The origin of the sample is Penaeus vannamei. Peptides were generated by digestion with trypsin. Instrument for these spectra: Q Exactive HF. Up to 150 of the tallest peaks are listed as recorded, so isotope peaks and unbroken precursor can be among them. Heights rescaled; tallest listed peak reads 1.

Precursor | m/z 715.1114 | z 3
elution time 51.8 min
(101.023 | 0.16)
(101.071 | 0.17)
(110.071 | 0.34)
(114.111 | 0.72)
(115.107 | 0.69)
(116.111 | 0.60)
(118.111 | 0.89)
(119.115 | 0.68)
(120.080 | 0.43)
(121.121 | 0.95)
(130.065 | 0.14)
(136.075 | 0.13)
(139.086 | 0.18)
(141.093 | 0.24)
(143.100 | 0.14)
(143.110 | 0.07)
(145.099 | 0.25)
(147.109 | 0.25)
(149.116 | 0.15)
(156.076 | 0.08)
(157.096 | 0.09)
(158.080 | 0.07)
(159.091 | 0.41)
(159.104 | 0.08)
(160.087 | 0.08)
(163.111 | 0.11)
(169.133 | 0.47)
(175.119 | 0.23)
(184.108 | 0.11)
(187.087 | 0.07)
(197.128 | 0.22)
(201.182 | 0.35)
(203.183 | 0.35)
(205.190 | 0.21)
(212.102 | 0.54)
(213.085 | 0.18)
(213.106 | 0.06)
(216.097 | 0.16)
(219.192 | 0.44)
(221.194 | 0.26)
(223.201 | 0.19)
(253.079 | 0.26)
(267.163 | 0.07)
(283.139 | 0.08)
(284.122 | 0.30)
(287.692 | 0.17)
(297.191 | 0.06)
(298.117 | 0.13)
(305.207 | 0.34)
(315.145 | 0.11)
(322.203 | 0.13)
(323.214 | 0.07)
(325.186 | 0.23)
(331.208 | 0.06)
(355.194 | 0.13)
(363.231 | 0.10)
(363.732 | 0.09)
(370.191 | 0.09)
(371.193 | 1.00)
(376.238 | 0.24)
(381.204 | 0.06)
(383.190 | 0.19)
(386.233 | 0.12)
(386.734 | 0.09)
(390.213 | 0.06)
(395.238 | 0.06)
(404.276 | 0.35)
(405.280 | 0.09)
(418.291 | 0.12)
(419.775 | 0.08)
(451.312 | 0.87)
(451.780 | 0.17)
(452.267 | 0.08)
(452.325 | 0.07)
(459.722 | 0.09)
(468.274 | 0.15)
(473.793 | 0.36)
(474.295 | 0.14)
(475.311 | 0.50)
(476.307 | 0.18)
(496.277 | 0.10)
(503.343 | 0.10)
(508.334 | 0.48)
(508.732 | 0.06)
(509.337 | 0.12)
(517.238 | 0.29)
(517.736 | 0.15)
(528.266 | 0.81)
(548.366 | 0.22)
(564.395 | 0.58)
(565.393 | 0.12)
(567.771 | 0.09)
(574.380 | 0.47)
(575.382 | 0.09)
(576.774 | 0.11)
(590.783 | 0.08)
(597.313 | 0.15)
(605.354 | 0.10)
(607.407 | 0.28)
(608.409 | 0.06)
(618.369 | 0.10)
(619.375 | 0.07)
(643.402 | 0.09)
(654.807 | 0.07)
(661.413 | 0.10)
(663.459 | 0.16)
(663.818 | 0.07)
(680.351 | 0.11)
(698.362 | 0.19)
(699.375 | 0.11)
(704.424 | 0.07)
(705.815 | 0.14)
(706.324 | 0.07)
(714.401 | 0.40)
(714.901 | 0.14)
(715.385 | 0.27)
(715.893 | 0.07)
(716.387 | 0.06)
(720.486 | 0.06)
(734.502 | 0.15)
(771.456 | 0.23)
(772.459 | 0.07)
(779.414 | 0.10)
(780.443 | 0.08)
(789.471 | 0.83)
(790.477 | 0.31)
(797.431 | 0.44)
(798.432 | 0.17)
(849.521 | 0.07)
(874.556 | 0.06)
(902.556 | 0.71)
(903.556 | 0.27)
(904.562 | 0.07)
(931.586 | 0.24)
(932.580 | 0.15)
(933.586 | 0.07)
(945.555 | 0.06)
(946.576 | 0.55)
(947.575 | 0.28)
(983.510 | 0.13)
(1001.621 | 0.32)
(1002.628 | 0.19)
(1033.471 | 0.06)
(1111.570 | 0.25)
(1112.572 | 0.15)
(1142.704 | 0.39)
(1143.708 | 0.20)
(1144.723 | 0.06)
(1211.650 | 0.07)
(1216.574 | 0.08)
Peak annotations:
- 101.071: Q immonium
- 114.111: reporter ion
- 115.107: reporter ion
- 116.111: reporter ion
- 118.111: reporter ion
- 119.115: reporter ion
- 121.121: reporter ion
- 284.122: int(PDA)
- 305.207: tag ion
- 383.190: int(VPDA)
- 451.312: y1
- 473.793: y6²⁺
- 474.295: y6²⁺ isotope
- 475.311: b2
- 564.395: y2
- 565.393: y2 isotope
- 574.380: b3
- 575.382: b3 isotope
- 643.402: b4-H2O
- 661.413: b4
- 663.459: y3
- 734.502: y4
- 771.456: b5-H2O
- 772.459: b5-H2O isotope
- 789.471: b5
- 790.477: b5 isotope
- 849.521: y5
- 874.556: a6
- 902.556: b6
- 903.556: b6 isotope
- 904.562: b6 2nd isotope
- 946.576: y6
- 947.575: y6 isotope
- 1001.621: b7
- 1002.628: b7 isotope
- 1142.704: y8
- 1143.708: y8 isotope
Leading candidate: (itraq8)-AVVSQLVPVPDAVLK(itraq8)
Posterior probability: 0.99
Calculated mass: 2142.3237 Da
Precursor mass error: -5.3 ppm
Matched intensity: 41%
Backbone bonds with an ion: 12 of 14
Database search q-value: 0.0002
Source protein: Alpha-mannosidase (C7M84_021358, A0A3R7QZR3)
Protein positions: 552-566
Taxon: Penaeus vannamei